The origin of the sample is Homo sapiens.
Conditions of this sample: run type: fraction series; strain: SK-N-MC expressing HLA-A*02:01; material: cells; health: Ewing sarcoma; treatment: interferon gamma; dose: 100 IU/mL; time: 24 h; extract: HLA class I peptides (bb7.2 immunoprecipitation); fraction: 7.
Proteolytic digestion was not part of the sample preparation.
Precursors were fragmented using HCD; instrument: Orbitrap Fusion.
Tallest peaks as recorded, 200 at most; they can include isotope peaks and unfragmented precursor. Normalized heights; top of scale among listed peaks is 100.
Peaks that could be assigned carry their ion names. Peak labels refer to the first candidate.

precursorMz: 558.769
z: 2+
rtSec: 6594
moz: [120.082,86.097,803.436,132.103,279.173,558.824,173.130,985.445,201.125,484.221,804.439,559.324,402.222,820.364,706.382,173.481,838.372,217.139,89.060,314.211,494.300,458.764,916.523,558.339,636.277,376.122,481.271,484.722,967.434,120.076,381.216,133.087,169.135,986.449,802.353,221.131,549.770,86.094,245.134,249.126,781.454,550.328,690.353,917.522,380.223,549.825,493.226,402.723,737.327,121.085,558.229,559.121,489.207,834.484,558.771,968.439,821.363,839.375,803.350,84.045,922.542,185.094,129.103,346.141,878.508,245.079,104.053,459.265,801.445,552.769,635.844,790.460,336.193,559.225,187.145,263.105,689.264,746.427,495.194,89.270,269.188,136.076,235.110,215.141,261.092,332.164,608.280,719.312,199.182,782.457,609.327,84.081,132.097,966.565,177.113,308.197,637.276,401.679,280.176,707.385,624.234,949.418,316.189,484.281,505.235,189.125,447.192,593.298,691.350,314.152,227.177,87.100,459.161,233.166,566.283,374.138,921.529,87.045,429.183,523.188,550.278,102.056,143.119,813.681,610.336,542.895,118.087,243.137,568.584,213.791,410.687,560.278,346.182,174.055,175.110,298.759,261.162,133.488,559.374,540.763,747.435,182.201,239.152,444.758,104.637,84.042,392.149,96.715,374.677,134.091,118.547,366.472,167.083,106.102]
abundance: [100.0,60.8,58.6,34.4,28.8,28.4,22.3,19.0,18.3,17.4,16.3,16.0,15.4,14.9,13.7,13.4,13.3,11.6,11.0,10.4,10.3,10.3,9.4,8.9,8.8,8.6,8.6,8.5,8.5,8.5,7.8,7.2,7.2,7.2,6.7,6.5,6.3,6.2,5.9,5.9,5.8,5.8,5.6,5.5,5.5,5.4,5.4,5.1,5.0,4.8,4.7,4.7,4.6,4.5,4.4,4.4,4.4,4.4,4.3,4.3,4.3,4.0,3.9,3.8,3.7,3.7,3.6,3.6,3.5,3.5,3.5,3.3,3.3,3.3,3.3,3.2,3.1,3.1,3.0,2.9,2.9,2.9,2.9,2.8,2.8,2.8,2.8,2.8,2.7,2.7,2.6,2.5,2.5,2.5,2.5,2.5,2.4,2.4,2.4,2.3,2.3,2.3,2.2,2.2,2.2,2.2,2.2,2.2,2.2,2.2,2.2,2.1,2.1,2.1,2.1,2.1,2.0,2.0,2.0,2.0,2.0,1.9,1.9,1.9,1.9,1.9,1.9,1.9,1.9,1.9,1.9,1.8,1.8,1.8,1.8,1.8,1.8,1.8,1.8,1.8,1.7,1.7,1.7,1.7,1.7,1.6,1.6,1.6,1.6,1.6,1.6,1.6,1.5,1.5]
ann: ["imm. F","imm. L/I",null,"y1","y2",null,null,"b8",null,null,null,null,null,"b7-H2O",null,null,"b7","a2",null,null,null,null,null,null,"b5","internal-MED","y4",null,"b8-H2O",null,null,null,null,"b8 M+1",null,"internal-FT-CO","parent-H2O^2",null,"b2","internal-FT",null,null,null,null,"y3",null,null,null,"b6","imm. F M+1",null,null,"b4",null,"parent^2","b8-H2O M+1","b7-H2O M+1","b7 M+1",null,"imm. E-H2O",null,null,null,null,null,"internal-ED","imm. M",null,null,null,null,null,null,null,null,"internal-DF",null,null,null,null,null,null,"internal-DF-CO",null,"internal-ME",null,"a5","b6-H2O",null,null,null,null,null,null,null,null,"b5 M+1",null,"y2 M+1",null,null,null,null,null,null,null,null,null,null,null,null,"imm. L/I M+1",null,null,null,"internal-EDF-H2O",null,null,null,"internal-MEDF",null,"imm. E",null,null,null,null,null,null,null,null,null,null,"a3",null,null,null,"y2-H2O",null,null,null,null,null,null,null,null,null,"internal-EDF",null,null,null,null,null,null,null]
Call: IMEDFTTFL
Confidence: high
Modified residues: none | Calculated mass: 1115.5209 Da | Matched intensity: 43% | Protein match: Probable ATP-dependent RNA helicase DDX60 (DDX60, Q8IY21) | Position in protein: 1532-1540 | Protein's organism: Homo sapiens | Observed mass: 1115.523 Da | Stretches of unproven order: I1-M2, E3-D4